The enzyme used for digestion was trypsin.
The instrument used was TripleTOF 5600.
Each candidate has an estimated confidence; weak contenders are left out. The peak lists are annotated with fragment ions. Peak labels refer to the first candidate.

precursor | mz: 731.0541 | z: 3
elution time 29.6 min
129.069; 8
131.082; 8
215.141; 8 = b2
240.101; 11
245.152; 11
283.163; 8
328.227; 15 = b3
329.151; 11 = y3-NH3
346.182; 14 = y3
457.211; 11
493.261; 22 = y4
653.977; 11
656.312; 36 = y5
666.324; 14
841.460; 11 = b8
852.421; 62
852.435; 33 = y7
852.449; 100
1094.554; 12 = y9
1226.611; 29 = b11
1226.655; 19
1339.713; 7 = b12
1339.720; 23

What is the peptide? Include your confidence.
TLIAELEAQQELPVYFGNR
Posterior probability: 0.99